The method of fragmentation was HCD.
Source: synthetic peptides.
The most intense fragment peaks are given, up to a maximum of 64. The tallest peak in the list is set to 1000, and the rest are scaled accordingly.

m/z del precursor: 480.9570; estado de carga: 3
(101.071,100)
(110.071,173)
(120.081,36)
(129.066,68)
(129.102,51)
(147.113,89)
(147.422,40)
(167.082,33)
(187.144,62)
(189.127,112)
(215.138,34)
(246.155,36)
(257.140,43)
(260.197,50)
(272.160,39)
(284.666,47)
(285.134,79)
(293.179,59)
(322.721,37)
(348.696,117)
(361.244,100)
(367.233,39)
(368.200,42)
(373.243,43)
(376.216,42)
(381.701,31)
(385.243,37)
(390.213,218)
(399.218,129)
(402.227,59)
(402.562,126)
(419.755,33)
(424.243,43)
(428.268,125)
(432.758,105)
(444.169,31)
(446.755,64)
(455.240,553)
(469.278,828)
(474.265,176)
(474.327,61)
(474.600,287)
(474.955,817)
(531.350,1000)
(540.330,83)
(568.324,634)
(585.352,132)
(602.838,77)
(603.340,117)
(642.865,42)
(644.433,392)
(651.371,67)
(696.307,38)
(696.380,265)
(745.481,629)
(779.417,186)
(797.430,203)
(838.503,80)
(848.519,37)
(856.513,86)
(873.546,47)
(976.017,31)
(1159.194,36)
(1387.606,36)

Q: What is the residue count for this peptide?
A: It has 13 residues.

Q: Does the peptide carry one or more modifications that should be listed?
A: No.

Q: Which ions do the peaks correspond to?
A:
147.113 y1+
260.197 y2+
361.244 y3+
474.327 y4+
531.350 y5+
644.433 y6+
322.721 y6++
745.481 y7+
373.243 y7++
873.546 y8+
285.134 b2+
455.240 b4+
568.324 b5+
284.666 b5++
696.380 b6+
348.696 b6++
797.430 b7+
399.218 b7++
129.102 y1-H2O+
856.513 y8-NH3+
428.268 y8-H2O++
779.417 b7-H2O+
390.213 b7-H2O++
446.755 b8-H2O++
257.140 a2+
540.330 a5+
474.955 parent-H2O+++
187.144 internal TL-CO
215.138 internal TL
272.160 internal TLG
385.243 internal TLGL
101.071 imm Q
110.071 imm H
120.081 imm F

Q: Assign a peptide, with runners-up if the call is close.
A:
* HFIGLQTLGLTLK 99%